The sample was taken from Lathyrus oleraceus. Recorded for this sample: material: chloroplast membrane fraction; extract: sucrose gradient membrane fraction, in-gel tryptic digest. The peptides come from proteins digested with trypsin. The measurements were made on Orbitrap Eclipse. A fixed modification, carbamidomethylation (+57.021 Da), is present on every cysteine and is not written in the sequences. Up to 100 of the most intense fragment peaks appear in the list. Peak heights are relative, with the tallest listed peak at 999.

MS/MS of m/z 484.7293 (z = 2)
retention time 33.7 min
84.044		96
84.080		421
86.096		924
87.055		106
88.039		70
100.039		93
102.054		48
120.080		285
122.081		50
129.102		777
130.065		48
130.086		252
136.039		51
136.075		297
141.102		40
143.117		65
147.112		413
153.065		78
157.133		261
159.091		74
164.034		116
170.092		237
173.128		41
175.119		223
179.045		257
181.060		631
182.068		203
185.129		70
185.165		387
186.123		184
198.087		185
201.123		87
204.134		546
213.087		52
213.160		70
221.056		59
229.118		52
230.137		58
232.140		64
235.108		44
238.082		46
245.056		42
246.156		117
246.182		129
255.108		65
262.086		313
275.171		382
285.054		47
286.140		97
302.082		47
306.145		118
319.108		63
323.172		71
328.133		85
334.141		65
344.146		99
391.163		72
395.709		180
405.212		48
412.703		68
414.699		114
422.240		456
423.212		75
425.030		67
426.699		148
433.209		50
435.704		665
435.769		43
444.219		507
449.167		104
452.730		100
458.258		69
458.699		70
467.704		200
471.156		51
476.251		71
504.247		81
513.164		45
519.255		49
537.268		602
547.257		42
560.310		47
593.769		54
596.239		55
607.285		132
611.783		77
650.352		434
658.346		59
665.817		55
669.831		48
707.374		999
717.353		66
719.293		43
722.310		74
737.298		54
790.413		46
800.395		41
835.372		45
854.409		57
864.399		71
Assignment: NM[Oxidation]GLDFAGK (99%)
Modifications: oxidation on M2
Formula: C41H65N11O14S
Precursor error: +0.8 ppm
Explained intensity: 50%
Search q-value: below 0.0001
Protein: Uncharacterized protein (KIW84_051591, A0A9D4WMH7)
Species: Pisum sativum
Neutral mass: 967.444 Da
Order not fixed by the main ion series: none
Marked peaks: 84.080 = imm(K-NH3); 86.096 = imm(L/I); 87.055 = a1+; 88.039 = imm(D); 120.080 = imm(F); 129.102 = y1-H2O+; 130.086 = y1-NH3+; 147.112 = y1+; 186.123 = y2-H2O+; 198.087 = b2-CH4SO+; 204.134 = y2+; 245.056 = b2-NH3+; 255.108 = b3-CH4SO+; 262.086 = b2+; 275.171 = y3+; 286.140 = internal-GLD; 302.082 = b3-NH3+; 319.108 = b3+; 334.141 = internal-DFA; 391.163 = internal-DFAG; 405.212 = y4-NH3+; 422.240 = y4+; 433.209 = internal-GLDF; 452.730 = precursor-CH4SO++; 519.255 = y5-H2O+; 537.268 = y5+; 650.352 = y6+; 707.374 = y7+; 790.413 = y8-CH4SO+; 854.409 = y8+